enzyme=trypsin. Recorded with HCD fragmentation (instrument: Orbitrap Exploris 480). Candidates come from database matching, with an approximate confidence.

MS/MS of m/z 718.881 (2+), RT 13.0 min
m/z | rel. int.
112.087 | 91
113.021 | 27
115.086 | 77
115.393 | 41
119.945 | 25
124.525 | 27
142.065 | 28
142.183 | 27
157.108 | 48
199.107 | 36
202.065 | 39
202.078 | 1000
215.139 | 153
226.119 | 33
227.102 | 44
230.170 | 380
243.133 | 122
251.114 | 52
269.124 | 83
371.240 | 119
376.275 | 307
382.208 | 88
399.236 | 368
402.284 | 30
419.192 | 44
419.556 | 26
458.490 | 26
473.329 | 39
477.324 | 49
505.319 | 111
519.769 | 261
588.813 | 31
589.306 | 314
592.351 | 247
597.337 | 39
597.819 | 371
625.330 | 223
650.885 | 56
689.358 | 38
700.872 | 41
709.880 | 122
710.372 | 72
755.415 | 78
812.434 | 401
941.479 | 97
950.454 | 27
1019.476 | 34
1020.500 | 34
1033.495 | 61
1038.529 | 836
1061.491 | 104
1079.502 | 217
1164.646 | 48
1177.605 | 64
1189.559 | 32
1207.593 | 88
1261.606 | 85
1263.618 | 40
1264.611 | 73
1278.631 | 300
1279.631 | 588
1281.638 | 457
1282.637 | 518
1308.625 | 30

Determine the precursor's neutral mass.
Take the m/z, subtract 1.00728, multiply what remains by 2, and you get 1435.747 Da.

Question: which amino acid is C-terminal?
K (lysine).

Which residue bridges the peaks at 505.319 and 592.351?
Measured gap 87.032 versus residue mass 87.032: a match to serine (S).

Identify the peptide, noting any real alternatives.
LERPEGYSEK[+229.1629]
Certainty: 99%

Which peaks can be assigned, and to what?
112.087 is R-NH3 immonium; 199.107 is internal PE-CO; 215.139 is a(2); 227.102 is internal PE; 230.170 is whole tag; 243.133 is b(2); 371.240 is a(3); 376.275 is y(1); 382.208 is b(3)-NH3; 399.236 is b(3); 505.319 is y(2); 519.769 is y(7)++; 588.813 is y(8)-H2O++; 589.306 is y(8)-NH3++; 592.351 is y(3); 597.337 is a(5); 597.819 is y(8)++; 625.330 is b(5); 709.880 is p-H2O++; 710.372 is p-NH3++; 755.415 is y(4); 812.434 is y(5); 941.479 is y(6); 1033.495 is a(9); 1038.529 is y(7); 1061.491 is b(9); 1177.605 is y(8)-NH3